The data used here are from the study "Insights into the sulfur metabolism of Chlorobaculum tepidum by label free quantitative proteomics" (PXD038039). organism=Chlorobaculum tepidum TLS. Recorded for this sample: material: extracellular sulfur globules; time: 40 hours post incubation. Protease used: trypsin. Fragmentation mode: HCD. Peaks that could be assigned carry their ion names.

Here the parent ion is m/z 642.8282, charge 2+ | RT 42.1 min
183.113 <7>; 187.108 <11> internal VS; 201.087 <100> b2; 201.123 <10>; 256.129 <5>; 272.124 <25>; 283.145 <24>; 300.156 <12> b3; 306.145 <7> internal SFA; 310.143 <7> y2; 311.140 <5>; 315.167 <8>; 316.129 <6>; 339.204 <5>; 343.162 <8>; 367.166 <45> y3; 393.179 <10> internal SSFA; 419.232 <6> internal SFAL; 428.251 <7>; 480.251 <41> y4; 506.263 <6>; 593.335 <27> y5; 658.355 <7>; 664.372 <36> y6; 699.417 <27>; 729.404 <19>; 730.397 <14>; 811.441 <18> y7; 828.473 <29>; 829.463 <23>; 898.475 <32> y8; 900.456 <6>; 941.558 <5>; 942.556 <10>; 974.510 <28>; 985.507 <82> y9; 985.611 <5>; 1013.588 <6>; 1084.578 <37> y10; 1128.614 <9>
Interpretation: AEVSSFALLGM[+31.9898]K
Chance of being right: 0.90
Formula: C56H93N13O19S
Calculated mass: 1283.6431 Da
Explained intensity: 61%
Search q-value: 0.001
Taxon: Chlorobaculum tepidum